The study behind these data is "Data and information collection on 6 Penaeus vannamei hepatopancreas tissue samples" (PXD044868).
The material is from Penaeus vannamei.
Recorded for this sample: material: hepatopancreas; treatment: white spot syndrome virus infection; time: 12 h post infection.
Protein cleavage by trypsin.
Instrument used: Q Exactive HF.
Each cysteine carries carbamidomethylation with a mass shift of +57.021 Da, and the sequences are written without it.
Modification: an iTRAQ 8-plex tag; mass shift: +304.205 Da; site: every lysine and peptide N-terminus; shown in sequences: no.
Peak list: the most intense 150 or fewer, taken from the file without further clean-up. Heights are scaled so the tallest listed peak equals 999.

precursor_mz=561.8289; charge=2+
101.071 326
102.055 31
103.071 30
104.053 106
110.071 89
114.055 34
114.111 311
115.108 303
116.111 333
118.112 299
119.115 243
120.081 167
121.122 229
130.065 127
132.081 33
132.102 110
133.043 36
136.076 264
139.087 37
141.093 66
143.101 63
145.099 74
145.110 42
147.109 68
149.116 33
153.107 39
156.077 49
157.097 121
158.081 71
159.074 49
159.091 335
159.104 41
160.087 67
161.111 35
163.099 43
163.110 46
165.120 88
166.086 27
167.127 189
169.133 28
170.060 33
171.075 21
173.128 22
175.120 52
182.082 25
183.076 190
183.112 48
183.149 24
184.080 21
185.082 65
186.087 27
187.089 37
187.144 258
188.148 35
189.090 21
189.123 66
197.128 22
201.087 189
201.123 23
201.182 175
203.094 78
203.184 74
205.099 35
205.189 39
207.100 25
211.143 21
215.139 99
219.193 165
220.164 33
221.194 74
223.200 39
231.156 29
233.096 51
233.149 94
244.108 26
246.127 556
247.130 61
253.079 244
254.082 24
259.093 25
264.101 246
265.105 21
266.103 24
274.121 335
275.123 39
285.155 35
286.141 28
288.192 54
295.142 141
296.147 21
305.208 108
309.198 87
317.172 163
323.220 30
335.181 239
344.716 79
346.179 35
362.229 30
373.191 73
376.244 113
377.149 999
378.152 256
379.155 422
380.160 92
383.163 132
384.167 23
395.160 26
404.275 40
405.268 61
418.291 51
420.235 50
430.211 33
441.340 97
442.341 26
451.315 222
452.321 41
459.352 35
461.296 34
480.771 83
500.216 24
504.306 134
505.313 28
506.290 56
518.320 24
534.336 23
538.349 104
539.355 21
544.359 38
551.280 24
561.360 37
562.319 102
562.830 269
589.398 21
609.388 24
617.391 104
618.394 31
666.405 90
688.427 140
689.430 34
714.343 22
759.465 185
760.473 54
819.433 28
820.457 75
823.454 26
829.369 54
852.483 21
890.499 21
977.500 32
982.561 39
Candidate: AQLAAMTL - 0.90
Mods: only the fixed ones; Calculated mass: 1121.6421 Da; Error: +1.0 ppm; Backbone bonds with an ion: 6 of 7; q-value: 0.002; Protein: Vacuolar protein sorting-associated protein 35 (C7M84_002140, A0A423TRP3); Position in protein: 620-627; Protein's organism: Penaeus vannamei; Observed mass: 1121.643 Da; Cleavage: one end was not made by the enzyme
Annotation: y1 132.10 | y2 233.15 | b2 504.31 | b3 617.39 | b4 688.43 | b5 759.47 | b6 890.50 | y2-18 215.14 | y3-18 346.18 | a3 589.40 | Q immonium 101.07 | M immonium 104.05 | reporter ion 114.11 | reporter ion 115.11 | reporter ion 116.11 | reporter ion 118.11 | reporter ion 119.12 | reporter ion 121.12 | b2 13C 505.31 | b3 13C 618.39 | b4 13C 689.43 | b5 13C 760.47